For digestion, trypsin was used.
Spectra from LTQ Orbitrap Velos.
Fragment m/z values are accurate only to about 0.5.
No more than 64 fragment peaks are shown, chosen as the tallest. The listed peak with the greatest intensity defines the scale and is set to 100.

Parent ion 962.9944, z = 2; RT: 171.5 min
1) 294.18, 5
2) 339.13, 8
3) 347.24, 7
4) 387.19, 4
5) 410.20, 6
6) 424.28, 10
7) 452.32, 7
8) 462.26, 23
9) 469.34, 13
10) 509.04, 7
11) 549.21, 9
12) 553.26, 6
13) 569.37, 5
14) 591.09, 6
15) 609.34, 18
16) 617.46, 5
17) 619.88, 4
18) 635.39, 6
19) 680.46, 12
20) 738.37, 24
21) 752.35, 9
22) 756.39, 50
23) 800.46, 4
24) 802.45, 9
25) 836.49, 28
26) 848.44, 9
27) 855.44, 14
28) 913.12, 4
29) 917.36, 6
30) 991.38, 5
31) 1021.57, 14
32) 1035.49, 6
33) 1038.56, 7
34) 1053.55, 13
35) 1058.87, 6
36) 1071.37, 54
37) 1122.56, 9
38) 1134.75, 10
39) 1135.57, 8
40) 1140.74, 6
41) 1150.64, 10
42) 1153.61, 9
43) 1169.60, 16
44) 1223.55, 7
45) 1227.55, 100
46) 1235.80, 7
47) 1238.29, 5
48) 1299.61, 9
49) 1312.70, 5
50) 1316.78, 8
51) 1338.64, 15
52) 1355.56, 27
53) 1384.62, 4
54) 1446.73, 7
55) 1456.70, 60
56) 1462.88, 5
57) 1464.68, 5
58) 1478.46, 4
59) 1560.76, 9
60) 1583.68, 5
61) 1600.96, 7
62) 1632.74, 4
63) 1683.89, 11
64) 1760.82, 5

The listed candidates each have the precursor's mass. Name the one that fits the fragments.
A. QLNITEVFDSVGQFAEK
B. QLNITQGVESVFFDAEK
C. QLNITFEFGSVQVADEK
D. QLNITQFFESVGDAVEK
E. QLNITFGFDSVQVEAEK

Result: B, QLNITQGVESVFFDAEK. In terms of matched b and y ions, the counts are 5 for A, 13 for B, 5 for C, 5 for D and 6 for E.

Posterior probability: 99%
Labelled peaks: b3-NH3 (339.13) | y3 (347.24) | b4-NH3 (452.32) | y4 (462.26) | b4 (469.34) | b5-NH3 (553.26) | y5 (609.34) | b6-H2O (680.46) | b7-NH3 or y6-H2O (738.37) | y6 (756.39) | b8-H2O (836.49) | y7 (855.44) | b10-NH3 or y9-H2O (1053.55) | y9 (1071.37) | y10-NH3 (1153.61) | b11 (1169.60) | y11 (1227.55) | b12-NH3 (1299.61) | b12 (1316.78) | y12-NH3 (1338.64) | y12 (1355.56) | b13-NH3 (1446.73) | y13 (1456.70) | b14-H2O (1560.76) | b15-NH3 (1632.74) | y15 (1683.89) | b16-H2O (1760.82)